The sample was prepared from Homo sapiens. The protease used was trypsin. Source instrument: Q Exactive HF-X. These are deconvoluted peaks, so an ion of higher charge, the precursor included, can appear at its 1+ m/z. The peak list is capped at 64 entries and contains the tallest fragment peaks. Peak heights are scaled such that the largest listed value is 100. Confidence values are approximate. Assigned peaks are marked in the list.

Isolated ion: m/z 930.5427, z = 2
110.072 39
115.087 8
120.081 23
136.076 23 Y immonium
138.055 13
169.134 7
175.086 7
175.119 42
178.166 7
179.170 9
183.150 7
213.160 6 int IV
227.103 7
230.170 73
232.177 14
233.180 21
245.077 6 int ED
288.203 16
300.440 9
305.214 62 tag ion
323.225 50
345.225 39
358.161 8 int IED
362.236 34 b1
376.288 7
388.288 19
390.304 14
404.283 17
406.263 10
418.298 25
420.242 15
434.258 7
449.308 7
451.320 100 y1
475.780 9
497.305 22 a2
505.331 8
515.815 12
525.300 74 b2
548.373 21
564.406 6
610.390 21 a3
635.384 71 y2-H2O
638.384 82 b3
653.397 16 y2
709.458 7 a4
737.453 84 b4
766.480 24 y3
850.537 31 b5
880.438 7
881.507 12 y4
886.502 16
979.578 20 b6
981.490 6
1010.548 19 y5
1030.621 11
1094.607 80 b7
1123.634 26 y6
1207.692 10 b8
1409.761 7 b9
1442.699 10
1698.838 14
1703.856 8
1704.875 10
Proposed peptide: (+304.21)-GYIVIEDLW(+15.99)K(+304.21) [strong]
Molecular formula: C76[13C]14H140N14[15N]4O23
Theoretical neutral mass: 1859.0690 Da
Matched intensity: 56%
Bond coverage: 9 of 9
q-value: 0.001
From protein: MICOS complex subunit MIC26 (APOO, Q9BUR5)
Species: Homo sapiens
Order taken from the database: none